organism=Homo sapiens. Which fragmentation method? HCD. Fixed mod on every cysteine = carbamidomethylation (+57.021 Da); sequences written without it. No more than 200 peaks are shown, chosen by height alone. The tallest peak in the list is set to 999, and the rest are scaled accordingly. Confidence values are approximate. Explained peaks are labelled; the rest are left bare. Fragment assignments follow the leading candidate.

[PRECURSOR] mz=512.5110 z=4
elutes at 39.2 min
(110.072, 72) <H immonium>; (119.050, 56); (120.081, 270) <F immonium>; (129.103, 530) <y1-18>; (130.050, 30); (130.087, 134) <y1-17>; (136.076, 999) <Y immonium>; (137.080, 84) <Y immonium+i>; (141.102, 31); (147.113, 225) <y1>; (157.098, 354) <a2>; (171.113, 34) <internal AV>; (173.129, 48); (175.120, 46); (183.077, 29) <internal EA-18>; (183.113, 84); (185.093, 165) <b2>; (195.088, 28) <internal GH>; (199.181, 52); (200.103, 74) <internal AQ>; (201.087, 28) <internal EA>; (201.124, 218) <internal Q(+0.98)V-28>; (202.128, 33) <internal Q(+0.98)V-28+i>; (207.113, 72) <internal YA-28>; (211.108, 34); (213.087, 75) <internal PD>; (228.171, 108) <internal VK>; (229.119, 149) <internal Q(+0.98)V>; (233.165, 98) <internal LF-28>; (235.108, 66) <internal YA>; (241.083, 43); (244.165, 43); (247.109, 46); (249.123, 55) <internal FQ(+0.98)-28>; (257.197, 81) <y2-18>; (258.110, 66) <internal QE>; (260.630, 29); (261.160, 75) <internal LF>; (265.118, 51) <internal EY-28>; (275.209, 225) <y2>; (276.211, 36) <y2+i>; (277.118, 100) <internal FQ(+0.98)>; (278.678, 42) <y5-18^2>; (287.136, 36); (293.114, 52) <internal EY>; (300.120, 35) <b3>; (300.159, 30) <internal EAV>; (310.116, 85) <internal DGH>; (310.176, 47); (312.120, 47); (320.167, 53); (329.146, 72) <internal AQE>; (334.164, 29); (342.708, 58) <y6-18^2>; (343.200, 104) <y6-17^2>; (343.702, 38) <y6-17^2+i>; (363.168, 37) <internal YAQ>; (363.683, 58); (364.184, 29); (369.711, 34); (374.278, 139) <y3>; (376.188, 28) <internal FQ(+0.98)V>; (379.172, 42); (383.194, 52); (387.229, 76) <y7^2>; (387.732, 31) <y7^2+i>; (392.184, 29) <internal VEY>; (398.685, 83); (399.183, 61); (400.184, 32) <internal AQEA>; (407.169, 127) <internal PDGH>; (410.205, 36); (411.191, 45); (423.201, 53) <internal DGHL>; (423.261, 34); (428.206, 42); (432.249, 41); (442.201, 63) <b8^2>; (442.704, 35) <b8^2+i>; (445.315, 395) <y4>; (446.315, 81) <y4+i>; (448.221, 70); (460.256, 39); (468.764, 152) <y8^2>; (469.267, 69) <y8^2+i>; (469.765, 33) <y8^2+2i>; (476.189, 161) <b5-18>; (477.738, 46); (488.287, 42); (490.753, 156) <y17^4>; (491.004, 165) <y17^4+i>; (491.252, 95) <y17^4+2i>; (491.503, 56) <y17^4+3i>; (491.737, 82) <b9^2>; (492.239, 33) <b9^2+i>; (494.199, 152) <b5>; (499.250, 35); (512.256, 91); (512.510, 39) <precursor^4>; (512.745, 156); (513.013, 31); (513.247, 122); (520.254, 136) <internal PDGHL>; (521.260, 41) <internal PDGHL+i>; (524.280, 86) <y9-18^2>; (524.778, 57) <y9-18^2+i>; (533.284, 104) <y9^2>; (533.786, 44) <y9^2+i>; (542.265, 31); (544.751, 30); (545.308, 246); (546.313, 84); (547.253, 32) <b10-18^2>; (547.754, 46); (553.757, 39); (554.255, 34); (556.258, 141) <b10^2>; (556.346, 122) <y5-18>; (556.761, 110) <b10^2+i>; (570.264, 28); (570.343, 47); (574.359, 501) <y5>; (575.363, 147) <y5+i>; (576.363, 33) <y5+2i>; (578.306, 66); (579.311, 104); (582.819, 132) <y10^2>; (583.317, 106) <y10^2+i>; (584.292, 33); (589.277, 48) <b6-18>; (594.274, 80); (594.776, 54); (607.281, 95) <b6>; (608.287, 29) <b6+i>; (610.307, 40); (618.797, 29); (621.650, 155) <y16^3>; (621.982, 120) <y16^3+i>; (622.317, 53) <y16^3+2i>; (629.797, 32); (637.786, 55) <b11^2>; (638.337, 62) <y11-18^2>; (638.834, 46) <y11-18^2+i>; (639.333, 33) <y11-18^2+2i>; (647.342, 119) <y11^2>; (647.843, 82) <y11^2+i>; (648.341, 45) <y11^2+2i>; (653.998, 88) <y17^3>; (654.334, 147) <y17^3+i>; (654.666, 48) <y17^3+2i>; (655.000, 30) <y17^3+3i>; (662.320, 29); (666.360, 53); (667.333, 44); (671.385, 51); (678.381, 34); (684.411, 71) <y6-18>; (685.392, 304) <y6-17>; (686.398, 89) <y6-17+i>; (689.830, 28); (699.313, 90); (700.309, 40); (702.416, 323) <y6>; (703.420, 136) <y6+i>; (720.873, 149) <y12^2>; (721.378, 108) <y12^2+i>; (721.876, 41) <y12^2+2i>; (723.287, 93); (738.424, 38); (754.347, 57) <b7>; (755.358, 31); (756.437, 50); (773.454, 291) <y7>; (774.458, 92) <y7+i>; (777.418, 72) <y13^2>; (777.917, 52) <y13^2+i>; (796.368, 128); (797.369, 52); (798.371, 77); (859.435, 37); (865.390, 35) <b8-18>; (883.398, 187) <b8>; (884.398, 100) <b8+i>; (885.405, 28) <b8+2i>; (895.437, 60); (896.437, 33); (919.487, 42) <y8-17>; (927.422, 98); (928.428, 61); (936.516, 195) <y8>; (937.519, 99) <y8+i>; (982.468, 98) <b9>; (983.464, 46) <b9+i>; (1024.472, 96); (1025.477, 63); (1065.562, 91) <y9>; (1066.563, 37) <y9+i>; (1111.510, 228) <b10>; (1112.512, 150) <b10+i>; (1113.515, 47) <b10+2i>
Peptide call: SPDGHLFQ(+0.98)VEYAQEAVKK
ID confidence: very strong
Modifications: deamidation on Q8; Calculated mass: 2046.0058 Da; Cleavages seen: 16 of 17; Measured neutral mass: 2046.015 Da